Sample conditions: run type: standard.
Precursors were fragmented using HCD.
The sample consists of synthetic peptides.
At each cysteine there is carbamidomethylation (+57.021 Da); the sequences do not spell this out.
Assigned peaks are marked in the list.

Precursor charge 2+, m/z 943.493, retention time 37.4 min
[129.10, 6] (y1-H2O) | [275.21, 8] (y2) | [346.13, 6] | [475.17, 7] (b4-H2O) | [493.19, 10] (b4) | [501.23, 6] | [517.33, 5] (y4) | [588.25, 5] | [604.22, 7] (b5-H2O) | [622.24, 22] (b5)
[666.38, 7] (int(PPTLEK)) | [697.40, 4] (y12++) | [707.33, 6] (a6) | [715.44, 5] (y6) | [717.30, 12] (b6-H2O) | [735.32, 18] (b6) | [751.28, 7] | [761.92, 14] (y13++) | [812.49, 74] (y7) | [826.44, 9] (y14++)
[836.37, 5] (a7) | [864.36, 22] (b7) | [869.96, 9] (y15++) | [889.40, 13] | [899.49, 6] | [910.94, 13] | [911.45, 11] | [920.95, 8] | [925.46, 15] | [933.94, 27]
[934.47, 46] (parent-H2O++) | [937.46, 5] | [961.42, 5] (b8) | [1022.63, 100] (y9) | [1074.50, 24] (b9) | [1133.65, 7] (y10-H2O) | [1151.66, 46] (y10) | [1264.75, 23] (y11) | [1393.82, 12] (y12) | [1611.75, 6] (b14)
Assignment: FSEEEIEPLPPTLEKK
Probability: 99%
Modified residues: none
Elemental formula: C86H136N18O29
Calculated monoisotopic mass: 1884.9721 Da
Bond coverage: 12 of 15